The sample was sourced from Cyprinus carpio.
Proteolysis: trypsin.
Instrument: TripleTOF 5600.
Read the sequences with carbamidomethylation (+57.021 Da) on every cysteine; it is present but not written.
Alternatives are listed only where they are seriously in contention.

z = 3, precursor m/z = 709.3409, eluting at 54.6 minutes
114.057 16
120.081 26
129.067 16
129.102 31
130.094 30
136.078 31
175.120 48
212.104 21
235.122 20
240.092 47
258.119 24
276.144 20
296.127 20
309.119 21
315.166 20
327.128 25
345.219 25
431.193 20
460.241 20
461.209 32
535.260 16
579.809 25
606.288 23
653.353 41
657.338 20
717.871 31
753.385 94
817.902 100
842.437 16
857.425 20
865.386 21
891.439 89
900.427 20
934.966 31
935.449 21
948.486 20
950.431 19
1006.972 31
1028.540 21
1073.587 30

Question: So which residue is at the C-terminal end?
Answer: Arginine [R].

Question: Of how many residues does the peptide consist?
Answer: Length: 18 residues.

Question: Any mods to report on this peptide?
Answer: Yes. To report: acetylation on the N-terminus.

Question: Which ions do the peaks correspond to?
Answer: 175.120 [y1] | 579.809 [y9++] | 653.353 [y10++] | 717.871 [y11++] | 753.385 [y12++] | 817.902 [y13++] | 891.439 [y14++] | 934.966 [y15++] | 1006.972 [y17++] | 114.057 [b1] | 900.427 [y7-NH3] | 327.128 [b4-H2O] | 120.081 [imm F] | 136.078 [imm Y]

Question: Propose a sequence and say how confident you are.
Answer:
* [+42.0106]-AGSSFEAEFLQTHNAYRR: confident, 99%